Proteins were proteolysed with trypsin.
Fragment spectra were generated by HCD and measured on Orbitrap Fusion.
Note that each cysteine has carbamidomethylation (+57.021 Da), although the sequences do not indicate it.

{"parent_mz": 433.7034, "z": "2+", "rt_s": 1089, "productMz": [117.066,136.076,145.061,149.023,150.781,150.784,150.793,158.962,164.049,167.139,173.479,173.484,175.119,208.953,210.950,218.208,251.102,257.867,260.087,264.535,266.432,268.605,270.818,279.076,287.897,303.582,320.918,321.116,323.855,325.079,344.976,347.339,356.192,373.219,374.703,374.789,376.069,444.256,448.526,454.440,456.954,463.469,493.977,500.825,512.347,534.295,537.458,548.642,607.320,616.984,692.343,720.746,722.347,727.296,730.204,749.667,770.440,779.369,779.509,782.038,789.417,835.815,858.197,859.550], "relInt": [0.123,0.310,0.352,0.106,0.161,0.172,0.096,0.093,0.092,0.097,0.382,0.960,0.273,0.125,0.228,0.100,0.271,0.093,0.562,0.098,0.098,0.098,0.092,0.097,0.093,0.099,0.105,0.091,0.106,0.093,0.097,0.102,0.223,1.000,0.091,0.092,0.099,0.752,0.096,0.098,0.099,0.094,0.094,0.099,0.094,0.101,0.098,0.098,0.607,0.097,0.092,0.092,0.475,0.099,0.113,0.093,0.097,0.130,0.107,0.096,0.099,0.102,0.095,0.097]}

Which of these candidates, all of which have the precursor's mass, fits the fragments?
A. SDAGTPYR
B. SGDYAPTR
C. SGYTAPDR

B; SGDYAPTR.

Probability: 99%
Fragment assignments: 373.219 -> y3; 444.256 -> y4; 607.320 -> y5; 260.087 -> b3; 722.347 -> y6; 145.061 -> b2; 136.076 -> immonium Y; 175.119 -> y1; 356.192 -> y3-NH3; 779.369 -> y7; 117.066 -> a2